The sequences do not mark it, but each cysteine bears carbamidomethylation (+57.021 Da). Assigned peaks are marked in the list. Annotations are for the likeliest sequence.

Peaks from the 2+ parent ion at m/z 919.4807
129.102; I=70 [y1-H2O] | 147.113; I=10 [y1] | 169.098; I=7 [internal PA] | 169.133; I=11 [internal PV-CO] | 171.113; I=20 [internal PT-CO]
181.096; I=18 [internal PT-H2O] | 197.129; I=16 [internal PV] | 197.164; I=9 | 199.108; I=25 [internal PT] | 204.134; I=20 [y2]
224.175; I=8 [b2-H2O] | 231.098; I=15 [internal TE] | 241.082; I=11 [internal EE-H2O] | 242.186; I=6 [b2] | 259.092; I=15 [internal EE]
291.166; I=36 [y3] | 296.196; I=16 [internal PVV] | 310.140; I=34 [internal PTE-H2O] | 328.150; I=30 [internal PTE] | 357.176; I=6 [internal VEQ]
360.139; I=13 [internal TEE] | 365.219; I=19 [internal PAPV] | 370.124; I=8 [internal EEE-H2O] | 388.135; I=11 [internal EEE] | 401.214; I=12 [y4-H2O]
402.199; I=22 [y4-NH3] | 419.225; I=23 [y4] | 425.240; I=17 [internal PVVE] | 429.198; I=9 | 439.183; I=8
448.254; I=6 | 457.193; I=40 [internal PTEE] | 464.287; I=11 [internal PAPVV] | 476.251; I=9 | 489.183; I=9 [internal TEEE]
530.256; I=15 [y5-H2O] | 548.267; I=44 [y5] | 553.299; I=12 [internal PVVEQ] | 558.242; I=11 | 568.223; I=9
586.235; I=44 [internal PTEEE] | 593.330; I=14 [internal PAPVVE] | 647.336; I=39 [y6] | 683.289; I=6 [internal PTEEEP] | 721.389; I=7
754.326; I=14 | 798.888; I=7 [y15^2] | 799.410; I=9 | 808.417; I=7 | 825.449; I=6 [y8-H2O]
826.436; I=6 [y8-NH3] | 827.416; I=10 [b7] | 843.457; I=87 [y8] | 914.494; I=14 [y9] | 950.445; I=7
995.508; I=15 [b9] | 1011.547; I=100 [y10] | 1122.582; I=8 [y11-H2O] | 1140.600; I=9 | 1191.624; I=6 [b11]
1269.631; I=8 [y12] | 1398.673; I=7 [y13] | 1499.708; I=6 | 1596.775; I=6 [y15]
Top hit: KLPTEEEPAPVVEQSGK
Confidence: secure, 99%
Alternatives: none
Mods: none; Formula: C80H132N20O29; Intensity explained: 89%; Cleavages seen: 12 of 16; Neutral mass: 1836.947 Da; Order not fixed by the main ion series: K1-L2, P3-T4, P10-V11

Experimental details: The sample: run type: standard. The spectra were recorded with HCD fragmentation. Material: synthetic peptides.